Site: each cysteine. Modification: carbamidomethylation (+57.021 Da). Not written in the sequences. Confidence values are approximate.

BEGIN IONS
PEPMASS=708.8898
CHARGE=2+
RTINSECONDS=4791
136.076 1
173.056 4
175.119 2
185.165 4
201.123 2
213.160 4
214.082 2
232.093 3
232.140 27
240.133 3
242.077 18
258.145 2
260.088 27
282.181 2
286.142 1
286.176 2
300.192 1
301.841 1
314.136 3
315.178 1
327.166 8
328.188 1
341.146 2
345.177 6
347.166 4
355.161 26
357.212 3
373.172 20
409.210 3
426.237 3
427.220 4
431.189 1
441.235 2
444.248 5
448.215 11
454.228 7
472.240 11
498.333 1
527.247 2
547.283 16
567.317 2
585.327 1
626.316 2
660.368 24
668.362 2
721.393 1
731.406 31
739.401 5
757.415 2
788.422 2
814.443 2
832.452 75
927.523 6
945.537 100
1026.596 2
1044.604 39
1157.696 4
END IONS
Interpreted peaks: 173.056 b2 | 175.119 y1 | 185.165 int LV-CO | 201.123 int SL | 213.160 int LV | 232.093 a3 | 232.140 y2 | 240.133 int GSL-H2O | 242.077 b3-H2O | 258.145 int GSL | 260.088 b3 | 282.181 int SLV-H2O | 286.176 int LTA | 300.192 int SLV | 345.177 a4 | 347.166 y3 | 355.161 b4-H2O | 357.212 int GSLV | 373.172 b4 | 431.189 y4-NH3 | 444.248 a5 | 448.215 y4 | 454.228 b5-H2O | 472.240 b5 | 547.283 y5 | 567.317 b6-H2O | 585.327 b6 | 660.368 y6 | 668.362 b7-H2O | 731.406 y7 | 739.401 b8-H2O | 757.415 b8 | 814.443 y8-H2O | 832.452 y8 | 927.523 y9-H2O | 945.537 y9 | 1026.596 y10-H2O | 1044.604 y10 | 1157.696 y11
Candidates:
- DGSLVLTALVTDGR (confident, 99%)
Modified residues: none
Calculated mass: 1415.7620 Da
Mass error: +2.1 ppm
Bond coverage: 12 of 13
Observed mass: 1415.765 Da

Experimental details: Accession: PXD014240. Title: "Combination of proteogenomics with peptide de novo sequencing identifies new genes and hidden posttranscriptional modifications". Sample origin: Sordaria macrospora. The sample: strain: R19027 (wild type); genotype: wild type; genome: PRJNA391581; material: mycelium; time: 7 days; medium: BMM liquid medium; method: trypsin digestion, pH 8. Proteins were cut into peptides with trypsin.